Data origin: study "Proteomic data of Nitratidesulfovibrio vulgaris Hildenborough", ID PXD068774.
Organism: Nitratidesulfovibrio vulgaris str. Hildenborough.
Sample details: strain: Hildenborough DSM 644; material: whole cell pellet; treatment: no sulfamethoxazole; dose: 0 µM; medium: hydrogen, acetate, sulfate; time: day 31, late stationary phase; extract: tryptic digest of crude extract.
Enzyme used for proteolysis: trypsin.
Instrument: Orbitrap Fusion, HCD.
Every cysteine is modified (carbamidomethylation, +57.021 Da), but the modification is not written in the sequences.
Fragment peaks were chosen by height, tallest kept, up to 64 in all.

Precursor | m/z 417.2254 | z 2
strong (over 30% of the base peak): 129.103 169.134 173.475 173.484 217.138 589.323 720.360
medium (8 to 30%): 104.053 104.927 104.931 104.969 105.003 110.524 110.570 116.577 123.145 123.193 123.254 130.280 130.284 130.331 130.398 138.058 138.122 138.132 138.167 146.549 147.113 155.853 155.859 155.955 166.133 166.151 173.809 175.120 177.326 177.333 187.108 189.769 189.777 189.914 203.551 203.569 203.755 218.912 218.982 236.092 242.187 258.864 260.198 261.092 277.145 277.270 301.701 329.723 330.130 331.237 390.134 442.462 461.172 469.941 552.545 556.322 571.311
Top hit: LMEEALK [0.98]
Formula: C36H64N8O12S
Calculated monoisotopic mass: 832.4364 Da
Error: -0.2 ppm
From protein: Large ribosomal subunit protein uL5 (rplE, Q72CG8)
Residues: 49-55
Protein's organism: Nitratidesulfovibrio vulgaris
Precursor neutral mass: 832.436 Da
Order not shown by the fragments: none
Labelled peaks: 217.14 [a2] | 720.36 [y6] | 589.32 [y5] | 129.10 [y1-H2O] | 461.17 [int(MEEA)] | 147.11 [y1] | 390.13 [int(MEE)] | 260.20 [y2] | 330.13 [int(EEA)] | 104.05 [imm(M)] | 571.31 [y5-H2O] | 331.24 [y3] | 242.19 [y2-H2O]